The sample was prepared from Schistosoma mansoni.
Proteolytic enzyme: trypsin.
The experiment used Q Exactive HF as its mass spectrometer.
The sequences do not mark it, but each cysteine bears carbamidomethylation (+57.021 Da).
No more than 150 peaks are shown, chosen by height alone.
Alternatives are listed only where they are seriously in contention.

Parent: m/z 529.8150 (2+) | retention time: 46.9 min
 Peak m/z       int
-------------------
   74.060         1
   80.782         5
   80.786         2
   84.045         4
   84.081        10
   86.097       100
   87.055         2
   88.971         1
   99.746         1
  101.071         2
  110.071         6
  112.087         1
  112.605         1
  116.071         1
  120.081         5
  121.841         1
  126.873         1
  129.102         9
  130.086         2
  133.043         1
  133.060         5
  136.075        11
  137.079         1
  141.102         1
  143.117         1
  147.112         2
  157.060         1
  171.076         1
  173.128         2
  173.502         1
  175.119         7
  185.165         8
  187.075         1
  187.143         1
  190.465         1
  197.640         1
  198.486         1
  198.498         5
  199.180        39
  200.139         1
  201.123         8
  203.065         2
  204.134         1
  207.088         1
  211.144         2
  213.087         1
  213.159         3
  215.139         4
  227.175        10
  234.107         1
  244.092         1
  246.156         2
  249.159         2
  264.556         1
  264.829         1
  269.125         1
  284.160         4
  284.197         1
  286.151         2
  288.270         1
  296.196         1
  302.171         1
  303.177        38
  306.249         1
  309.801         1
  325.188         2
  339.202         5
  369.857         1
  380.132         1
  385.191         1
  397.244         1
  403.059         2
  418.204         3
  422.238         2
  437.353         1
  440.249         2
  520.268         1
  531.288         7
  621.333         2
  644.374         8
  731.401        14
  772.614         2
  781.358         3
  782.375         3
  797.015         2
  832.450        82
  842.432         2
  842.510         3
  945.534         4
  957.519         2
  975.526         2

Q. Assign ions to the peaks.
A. 175.119 y1 +R, 303.177 y2 +Q, 418.204 y3 +D, 644.374 y5 +LI, 731.401 y6 +S, 832.450 y7 +T, 945.534 y8 +I, 227.175 b2 +II, 286.151 y2-NH3, 397.244 b4-H2O, 199.180 a2, 173.128 internal-SL-CO, 187.143 internal-IT-CO, 201.123 internal-SL, 215.139 internal-IT, 244.092 internal-DQ, 284.160 internal-ITS-H2O, 302.171 internal-ITS, 74.060 immonium T, 84.045 immonium Q-NH3, 86.097 immonium L/I, 101.071 immonium Q, 112.087 immonium R-NH3

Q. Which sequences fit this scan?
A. {"IITSLIDQR": "very high"}

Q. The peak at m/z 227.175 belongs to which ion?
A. The m/z 227.175 peak is b2, meaning the first 2 residues (II), charge 1+.

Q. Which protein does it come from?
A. Delta-aminolevulinic acid dehydratase (A0A3Q0KFB6), residues 46 to 54.

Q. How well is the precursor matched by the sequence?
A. The deviation from the calculated m/z of 529.8139 is +2.2 ppm.

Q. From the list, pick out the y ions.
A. y1, y2, y3, y5, y6, y7 and y8.